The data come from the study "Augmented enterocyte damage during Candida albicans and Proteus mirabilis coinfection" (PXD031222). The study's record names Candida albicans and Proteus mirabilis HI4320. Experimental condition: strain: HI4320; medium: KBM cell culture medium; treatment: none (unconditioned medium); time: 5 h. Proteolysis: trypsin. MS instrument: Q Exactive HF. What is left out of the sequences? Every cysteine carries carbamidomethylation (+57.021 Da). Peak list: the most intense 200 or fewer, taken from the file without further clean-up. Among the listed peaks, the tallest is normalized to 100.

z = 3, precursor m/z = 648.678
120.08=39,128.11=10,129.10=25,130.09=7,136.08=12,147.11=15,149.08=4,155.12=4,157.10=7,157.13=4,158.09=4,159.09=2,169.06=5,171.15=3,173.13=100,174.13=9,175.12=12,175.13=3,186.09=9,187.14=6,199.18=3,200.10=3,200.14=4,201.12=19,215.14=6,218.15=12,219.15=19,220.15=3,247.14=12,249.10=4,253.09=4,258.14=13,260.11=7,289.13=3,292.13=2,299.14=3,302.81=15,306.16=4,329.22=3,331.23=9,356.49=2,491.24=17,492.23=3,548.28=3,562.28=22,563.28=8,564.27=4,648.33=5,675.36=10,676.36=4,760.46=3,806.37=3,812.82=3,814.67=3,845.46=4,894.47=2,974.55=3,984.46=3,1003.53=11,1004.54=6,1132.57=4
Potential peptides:
  SIGVGQYQHDVSQTLLAK, probable
PTMs: none; Molecular formula: C85H138N24O28; Theoretical neutral mass: 1943.0112 Da; Explained intensity: 42%; Bonds covered: 7 of 17; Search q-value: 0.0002; Protein match: Transcription accessory protein (tex, B4EZJ1); Residues: 463-480; Taxon: Proteus mirabilis; Neutral mass: 1943.012 Da
Peaks accounted for: 129.10 -> y(1)-H2O | 130.09 -> y(1)-NH3 | 136.08 -> Y immonium | 147.11 -> y(1) | 173.13 -> a(2) | 174.13 -> a(2) iso1 | 175.13 -> a(2) iso2 | 200.14 -> y(2)-H2O | 201.12 -> b(2) | 218.15 -> y(2) | 258.14 -> b(3) | 331.23 -> y(3) | 760.46 -> y(7) | 974.55 -> y(9)
Probable second peptide in the scan: VFMQPAHEGTGIIAGGAMR/3 at m/z 648.32, with 175.12 -> y(1) | 247.14 -> b(2) | 306.16 -> y(2) | 491.24 -> y(5) | 562.28 -> y(6) | 675.36 -> y(7) | 845.46 -> y(9) | 1003.53 -> y(11) | 1132.57 -> y(12)